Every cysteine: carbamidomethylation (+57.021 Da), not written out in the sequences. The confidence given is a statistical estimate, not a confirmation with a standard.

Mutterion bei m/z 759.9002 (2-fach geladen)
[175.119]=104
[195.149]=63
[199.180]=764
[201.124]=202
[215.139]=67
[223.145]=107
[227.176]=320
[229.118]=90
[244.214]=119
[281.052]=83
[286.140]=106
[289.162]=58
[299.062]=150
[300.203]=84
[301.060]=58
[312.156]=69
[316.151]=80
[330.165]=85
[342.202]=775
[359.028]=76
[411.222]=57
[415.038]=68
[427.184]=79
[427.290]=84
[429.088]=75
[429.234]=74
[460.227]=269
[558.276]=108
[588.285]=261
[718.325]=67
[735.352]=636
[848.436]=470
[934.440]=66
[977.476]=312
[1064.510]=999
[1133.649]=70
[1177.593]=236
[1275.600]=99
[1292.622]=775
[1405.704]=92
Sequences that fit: {"IIDISELFQGNNR": "99%"}
Modifications: none | Chemical formula: C66H107N19O22 | Mass error: +1.3 ppm | Matched intensity: 82% | Cleavages seen: 11 of 12 | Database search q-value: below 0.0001 | Source protein: Retinoblatoma-binding protein 6, putative (EHI_014000, C4LXP1) | Organism: Entamoeba histolytica | Observed mass: 1517.786 Da | Residues the ladder does not order: G10-N11
Identified fragments:
- y1 +R, 175.119
- y2 +N, 289.162
- y4 +GN, 460.227
- y5 +Q, 588.285
- y6 +F, 735.352
- y7 +L, 848.436
- y8 +E, 977.476
- y9 +S, 1064.510
- y10 +I, 1177.593
- y11 +D, 1292.622
- y12 +I, 1405.704
- b2 +II, 227.176
- b3 +D, 342.202
- y6-NH3, 718.325
- y11-NH3, 1275.600
- a2, 199.180
- internal IS, 201.124
- internal ID, 229.118
- internal ISE-H2O, 312.156
- internal DIS, 316.151
- internal ISE, 330.165
- internal IDIS, 429.234

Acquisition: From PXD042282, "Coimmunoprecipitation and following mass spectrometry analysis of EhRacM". Source organism: Entamoeba histolytica HM-1:IMSS. Recorded for this sample: strain: HM-1:IMSS; material: trophozoites; genotype: HA-EhRacM overexpression; treatment: DSP crosslinking; medium: BIS medium; extract: anti-HA co-immunoprecipitation eluate. Protease: trypsin. MS instrument: Orbitrap Fusion Lumos.